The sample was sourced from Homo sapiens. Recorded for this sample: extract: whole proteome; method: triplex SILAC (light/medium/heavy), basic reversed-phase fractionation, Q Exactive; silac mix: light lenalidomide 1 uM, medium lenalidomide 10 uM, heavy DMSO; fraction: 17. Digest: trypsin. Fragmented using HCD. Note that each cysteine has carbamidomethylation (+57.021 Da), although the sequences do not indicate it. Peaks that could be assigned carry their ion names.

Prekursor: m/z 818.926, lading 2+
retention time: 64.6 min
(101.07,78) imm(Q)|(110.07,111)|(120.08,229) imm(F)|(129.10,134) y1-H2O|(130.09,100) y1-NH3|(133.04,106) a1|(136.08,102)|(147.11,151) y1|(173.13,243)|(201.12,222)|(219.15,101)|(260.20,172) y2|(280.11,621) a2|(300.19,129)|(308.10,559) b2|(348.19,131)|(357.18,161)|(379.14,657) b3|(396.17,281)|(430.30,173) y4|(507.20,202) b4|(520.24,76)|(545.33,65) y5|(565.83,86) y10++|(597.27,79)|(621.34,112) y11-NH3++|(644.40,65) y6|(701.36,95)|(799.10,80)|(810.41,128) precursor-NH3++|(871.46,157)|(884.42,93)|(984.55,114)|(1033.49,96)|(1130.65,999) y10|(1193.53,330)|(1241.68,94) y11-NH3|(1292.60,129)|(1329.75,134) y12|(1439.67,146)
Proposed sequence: CFAQPNFKVDGILK
Posterior probability: 99%
Molecular formula: C75H117N19O20S
Explained intensity: 63%
Source protein: Transformation/transcription domain-associated protein (TRRAP, Q9Y4A5)
Species: Homo sapiens
Measured neutral mass: 1635.837 Da